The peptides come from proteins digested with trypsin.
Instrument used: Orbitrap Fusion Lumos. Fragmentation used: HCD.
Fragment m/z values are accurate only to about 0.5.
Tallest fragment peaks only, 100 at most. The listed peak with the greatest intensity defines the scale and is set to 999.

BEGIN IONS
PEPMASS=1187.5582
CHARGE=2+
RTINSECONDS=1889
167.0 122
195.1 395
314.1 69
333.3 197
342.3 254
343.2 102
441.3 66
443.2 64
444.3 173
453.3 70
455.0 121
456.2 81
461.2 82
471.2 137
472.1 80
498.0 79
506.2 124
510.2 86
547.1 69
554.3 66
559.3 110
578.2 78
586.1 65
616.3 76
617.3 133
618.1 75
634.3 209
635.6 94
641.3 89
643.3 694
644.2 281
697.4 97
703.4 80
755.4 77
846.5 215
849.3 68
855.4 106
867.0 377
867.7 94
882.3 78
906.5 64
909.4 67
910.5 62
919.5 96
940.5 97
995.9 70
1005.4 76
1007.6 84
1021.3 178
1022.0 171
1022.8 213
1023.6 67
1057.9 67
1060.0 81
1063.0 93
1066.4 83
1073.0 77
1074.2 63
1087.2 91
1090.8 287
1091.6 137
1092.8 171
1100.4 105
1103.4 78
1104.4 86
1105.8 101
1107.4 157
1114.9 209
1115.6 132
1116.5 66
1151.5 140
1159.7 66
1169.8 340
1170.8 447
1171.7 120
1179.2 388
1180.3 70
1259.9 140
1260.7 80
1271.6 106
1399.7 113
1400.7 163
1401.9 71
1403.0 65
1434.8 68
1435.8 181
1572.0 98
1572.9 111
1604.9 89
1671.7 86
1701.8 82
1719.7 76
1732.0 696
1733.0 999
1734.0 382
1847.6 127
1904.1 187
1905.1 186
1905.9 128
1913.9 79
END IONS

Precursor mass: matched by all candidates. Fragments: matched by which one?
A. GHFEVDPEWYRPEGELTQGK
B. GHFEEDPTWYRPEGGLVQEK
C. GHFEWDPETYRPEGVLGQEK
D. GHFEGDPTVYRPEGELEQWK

D, GHFEGDPTVYRPEGELEQWK.

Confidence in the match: almost certain
Labelled peaks:
m/z 333.3: y2
m/z 461.2: y3
m/z 703.4: y5
m/z 1115.6: y9
m/z 1271.6: y10
m/z 1434.8: y11
m/z 1732.0: y14
m/z 1904.1: y16
m/z 1090.8: y18++
m/z 195.1: b2
m/z 342.3: b3
m/z 471.2: b4
m/z 643.3: b6
m/z 940.5: b9
m/z 1671.7: b15
m/z 1913.9: b17
m/z 444.3: y3-NH3
m/z 453.3: b4-H2O
m/z 510.2: b5-H2O
m/z 314.1: a3
m/z 644.2: b6 isotope
m/z 1116.5: y9 isotope
m/z 1905.1: y16 isotope